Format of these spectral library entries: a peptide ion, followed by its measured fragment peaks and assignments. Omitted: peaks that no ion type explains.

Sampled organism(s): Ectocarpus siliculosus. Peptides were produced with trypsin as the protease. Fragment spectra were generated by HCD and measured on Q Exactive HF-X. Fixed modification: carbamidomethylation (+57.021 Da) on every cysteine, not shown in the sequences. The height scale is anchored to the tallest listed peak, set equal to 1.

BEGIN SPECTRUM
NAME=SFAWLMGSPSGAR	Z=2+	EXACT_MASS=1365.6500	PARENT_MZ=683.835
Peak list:
	(120.081 1.000) (imm F)
	(159.092 0.624) (imm W)
	(175.119 0.244) (y1)
	(207.113 0.312) (a2)
	(235.108 0.399) (b2)
	(306.145 0.344) (b3)
	(487.261 0.193) (y5)
	(631.316 0.626) (y7)
	(762.357 0.893) (y8)
	(857.433 0.181) (y9-H2O)
	(875.441 0.556) (y9)
END SPECTRUM
Confidence: secure, 99%

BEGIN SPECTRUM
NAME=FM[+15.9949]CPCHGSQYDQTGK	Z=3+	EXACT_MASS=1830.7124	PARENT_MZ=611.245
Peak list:
	(129.103 0.776) (y1-H2O)
	(130.086 0.191) (y1-NH3)
	(133.043 0.195) (imm C(cam))
	(136.076 0.267) (imm Y)
	(147.113 0.362) (y1)
	(204.135 0.617) (y2)
	(231.114 0.600) (b2-CH4SO)
	(258.090 0.213) (int. CP)
	(295.111 0.583) (b2)
	(305.182 0.458) (y3)
	(416.216 0.213) (y4-NH3)
	(433.240 0.327) (y4)
	(548.271 0.268) (y5)
	(560.755 0.326) (y10++)
	(589.909 0.170) (precursor-CH4SO+++)
	(640.771 0.226) (y11++)
	(641.269 0.234) (y11++ iso1)
	(680.788 0.186) (y12-NH3++)
	(689.295 1.000) (y12++)
	(711.329 0.371) (y6)
	(760.300 0.373) (y13-H2O++)
	(760.798 0.489) (y13-NH3++)
	(769.310 0.925) (y13++)
	(810.830 0.186) (y14-CH4SO++)
	(842.827 0.274) (y14++)
	(926.425 0.233) (y8)
	(983.441 0.660) (y9)
	(1120.507 0.322) (y10)
END SPECTRUM
Confidence: secure, 99%

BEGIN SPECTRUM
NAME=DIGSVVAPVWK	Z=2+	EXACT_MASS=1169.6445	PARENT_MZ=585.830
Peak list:
	(84.081 0.078) (imm K-NH3)
	(86.097 0.690) (imm L/I)
	(129.103 0.134) (y1-H2O)
	(141.103 0.048) (int. AP-CO)
	(147.113 0.150) (y1)
	(159.091 0.049) (imm W)
	(169.097 0.079) (int. AP)
	(197.129 0.070) (int. PV)
	(201.124 1.000) (a2)
	(229.118 0.252) (b2)
	(268.166 0.052) (int. VAP)
	(286.140 0.088) (b3)
	(333.193 0.155) (y2)
	(355.162 0.103) (b4-H2O)
	(600.351 0.142) (y5)
	(699.418 0.175) (y6)
	(798.487 0.050) (y7)
	(942.542 0.191) (y9)
END SPECTRUM
Confidence: secure, 99%